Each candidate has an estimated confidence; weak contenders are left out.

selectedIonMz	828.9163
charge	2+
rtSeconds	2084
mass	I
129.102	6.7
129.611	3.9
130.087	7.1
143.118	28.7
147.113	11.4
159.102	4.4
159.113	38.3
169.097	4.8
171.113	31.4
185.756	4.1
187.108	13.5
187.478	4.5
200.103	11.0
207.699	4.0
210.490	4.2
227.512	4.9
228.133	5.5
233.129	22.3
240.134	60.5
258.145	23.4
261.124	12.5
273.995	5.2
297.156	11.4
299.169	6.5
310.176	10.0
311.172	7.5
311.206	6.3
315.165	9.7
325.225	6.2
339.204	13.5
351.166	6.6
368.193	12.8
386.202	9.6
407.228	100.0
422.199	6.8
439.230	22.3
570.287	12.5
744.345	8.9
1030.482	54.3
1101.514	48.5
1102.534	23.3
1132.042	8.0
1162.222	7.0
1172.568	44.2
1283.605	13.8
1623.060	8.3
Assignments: 147.113 is y1; 310.176 is y2; 407.228 is y3; 570.287 is y4; 1030.482 is y9; 1101.514 is y10; 1172.568 is y11; 171.113 is b2; 258.145 is b3; 129.102 is y1-H2O; 130.087 is y1-NH3; 240.134 is b3-H2O; 339.204 is b4-H2O; 143.118 is a2; 159.113 is int VS-CO; 169.097 is int VS-H2O; 187.108 is int VS; 200.103 is int QA; 228.133 is int VQ; 233.129 is int YP-CO; 261.124 is int YP; 297.156 is int SVQ-H2O; 299.169 is int VQA; 315.165 is int SVQ; 386.202 is int SVQA
Proposed peptide: AVSVQAAGTQSSYPYK (99%)
Chemical formula: C73H113N19O25 | Mass error: +1.5 ppm | Matched intensity: 78% | Bond coverage: 9 of 15 | From protein: Ribokinase (RBKS, Q9H477) | Protein positions: 299-314 | Order not fixed by the main ion series: A1-V2, V4-Q5, G8-S12

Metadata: Organism(s): Homo sapiens. Fragmentation method: HCD.